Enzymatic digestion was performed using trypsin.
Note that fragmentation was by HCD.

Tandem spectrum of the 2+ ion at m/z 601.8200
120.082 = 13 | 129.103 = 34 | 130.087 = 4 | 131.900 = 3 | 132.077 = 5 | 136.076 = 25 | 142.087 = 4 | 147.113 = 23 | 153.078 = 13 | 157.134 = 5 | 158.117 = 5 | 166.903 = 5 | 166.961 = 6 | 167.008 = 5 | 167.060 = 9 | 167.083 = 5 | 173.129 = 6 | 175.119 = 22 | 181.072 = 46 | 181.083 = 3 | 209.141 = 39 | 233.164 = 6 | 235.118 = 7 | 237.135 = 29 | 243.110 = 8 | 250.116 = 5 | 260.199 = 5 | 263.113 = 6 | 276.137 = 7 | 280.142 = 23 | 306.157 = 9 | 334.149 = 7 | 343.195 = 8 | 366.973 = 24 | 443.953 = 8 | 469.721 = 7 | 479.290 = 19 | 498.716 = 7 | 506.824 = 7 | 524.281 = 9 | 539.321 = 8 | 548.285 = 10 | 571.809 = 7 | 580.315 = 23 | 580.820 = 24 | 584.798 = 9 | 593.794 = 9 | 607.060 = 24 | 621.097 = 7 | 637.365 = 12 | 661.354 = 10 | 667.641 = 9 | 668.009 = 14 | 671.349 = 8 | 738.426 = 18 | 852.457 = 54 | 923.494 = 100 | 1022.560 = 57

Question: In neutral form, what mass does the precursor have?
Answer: That works out to 1201.625 Da: (m/z − 1.00728) × 2.

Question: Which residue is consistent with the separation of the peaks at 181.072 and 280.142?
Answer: Measured gap 99.070 versus residue mass 99.068: a match to valine (V).

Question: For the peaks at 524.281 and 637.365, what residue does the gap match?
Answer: The residue matching the gap of 113.084 is leucine or isoleucine (L/I), residue mass 113.084.

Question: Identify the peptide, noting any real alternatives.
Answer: [+43.0058]-HVANTLSVYR, probability 0.99

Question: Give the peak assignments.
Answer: y8 = 923.494; y9 = 1022.560; y7 = 852.457; b1 = 181.072; immonium Y = 136.076; b2 = 280.142; y1 = 175.119; a1 = 153.078; y5 = 637.365; y4 = 524.281

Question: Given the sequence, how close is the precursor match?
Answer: The m/z should be 601.8175 in theory, so the error is +4.2 ppm.